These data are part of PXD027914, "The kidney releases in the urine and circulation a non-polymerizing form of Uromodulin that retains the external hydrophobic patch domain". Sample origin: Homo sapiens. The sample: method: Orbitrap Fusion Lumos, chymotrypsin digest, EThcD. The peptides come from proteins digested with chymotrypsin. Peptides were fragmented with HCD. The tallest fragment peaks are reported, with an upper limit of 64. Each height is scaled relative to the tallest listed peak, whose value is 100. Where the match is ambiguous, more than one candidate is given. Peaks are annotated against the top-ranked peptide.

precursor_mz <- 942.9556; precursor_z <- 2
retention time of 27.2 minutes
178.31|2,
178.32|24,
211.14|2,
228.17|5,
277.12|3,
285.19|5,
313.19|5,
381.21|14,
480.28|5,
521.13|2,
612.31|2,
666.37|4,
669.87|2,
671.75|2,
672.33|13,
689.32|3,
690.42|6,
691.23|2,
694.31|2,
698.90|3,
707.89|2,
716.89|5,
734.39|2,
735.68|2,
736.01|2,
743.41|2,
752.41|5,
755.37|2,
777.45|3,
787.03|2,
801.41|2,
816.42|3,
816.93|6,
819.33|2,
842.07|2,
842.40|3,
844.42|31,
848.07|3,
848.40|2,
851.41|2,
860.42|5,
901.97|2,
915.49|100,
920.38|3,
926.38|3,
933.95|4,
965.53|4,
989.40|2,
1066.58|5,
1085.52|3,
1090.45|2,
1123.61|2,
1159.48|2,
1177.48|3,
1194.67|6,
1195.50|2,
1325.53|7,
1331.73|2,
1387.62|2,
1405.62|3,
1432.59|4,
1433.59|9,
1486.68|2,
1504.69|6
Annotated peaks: 381.21 [y3], 480.28 [y4], 690.42 [y6], 777.45 [y7], 965.53 [y9], 1066.58 [y10], 1194.67 [y11], 1331.73 [y12], 666.37 [y12²⁺], 716.89 [y13²⁺], 752.41 [y14²⁺], 816.93 [y15²⁺], 691.23 [b6], 819.33 [b7], 920.38 [b8], 1195.50 [b11], 1405.62 [b13], 1504.69 [b14], 860.42 [b16²⁺], 707.89 [y13-H2O²⁺], 743.41 [y14-H2O²⁺], 989.40 [b9-H2O], 1090.45 [b10-H2O], 1177.48 [b11-H2O], 1387.62 [b13-H2O], 694.31 [b13-H2O²⁺], 1486.68 [b14-H2O], 851.41 [b16-H2O²⁺], 933.95 [prec-H2O²⁺]
Ranked matches: {"TC[Trioxidation]EATHKTSTSPIVKSF": 0.90}
Modifications: trioxidation on C2 | Chemical formula: C79H129N21O30S | Monoisotopic mass: 1883.8935 Da | Error: +1.7 ppm | Matched intensity: 30% | Bond coverage: 12 of 16 | Observed mass: 1883.897 Da